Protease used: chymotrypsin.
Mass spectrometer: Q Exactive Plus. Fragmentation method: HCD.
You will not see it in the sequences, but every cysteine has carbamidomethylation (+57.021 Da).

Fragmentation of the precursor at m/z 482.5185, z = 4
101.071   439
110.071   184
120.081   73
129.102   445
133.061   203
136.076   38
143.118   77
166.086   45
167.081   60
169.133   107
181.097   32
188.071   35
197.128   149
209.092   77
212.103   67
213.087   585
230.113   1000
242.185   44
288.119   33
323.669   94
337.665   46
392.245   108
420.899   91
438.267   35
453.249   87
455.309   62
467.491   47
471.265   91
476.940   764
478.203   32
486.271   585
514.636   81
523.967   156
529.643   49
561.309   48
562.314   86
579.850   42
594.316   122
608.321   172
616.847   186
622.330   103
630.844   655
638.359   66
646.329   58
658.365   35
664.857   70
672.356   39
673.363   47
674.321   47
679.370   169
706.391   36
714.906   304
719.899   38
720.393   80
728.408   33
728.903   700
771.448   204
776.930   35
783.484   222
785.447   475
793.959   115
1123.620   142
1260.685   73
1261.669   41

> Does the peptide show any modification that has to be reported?
No, there is none to report.

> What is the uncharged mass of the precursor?
The neutral mass is 1926.045 Da, from (m/z − 1.00728) × 4.

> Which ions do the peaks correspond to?
230.11 -> y2; 728.90 -> b13^2+; 630.84 -> b11^2+; 213.09 -> y2-NH3; 486.27 -> b13^3+; 785.45 -> b14^2+; 101.07 -> imm Q; 783.48 -> b7; 133.06 -> y1; 110.07 -> imm H; 679.37 -> b12^2+; 523.97 -> b14^3+; 197.13 -> int PV; 1123.62 -> b10; 392.25 -> b7^2+; 169.13 -> b3-H2O^2+; 622.33 -> b11-NH3^2+; 420.90 -> b11^3+; 453.25 -> b12^3+; 562.31 -> b10^2+; 720.39 -> b13-NH3^2+; 1260.69 -> b11; 212.10 -> y2-H2O; 674.32 -> int PQDHPV; 242.19 -> b2; 719.90 -> b13-H2O^2+; 776.93 -> b14-NH3^2+; 478.20 -> int PQDH

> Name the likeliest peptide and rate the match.
- LKLRSANPQDHPVIQPN (prob. 98%)

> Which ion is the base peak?
The peak at m/z 230.113 is y2: the last 2 residues (PN), charge 1+.

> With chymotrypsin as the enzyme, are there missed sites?
2 missed: after L1 and L3.

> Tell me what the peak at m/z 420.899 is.
The ion b11^3+ gives the peak at m/z 420.899; it corresponds to the first 11 residues (LKLRSANPQDH), charge 3+.

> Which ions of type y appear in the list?
y1 and y2.